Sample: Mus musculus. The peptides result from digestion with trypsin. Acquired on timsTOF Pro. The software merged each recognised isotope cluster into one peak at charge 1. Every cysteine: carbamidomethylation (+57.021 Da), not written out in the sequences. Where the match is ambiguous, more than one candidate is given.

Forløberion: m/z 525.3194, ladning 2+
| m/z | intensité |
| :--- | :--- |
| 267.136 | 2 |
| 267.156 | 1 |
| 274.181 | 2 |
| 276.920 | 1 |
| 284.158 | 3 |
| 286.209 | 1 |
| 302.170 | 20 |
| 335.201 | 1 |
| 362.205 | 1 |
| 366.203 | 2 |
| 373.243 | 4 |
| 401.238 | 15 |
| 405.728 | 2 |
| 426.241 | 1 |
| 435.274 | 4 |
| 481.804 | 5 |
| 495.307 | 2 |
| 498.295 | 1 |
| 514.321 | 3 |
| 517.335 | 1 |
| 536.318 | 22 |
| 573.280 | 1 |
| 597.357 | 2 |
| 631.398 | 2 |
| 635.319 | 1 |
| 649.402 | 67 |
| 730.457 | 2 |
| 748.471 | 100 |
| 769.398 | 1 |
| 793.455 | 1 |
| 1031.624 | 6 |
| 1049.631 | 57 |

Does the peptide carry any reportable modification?
Yes, it carries hydroxyisobutyrylation on K2.

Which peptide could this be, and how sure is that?
- SK(+86.04)VLTFLR (0.90)

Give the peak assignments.
y(3) at 435.274; y(4) at 536.318; y(5) at 649.402; y(6) at 748.471; y(7)^2 at 481.804; b(2) at 302.170; b(3) at 401.238; b(4) at 514.321; y(5)-H2O at 631.398; y(6)-H2O at 730.457; b(2)-H2O at 284.158; b(5)-H2O at 597.357; a(3) at 373.243; parent at 1049.631; int LTF at 362.205

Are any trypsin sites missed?
No, none.

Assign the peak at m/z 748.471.
m/z 748.471 is identified as y(6), representing the last 6 residues (VLTFLR), charge 1+.

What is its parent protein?
Heat shock protein 105 kDa (Hsph1, Q61699), residues 429 to 436.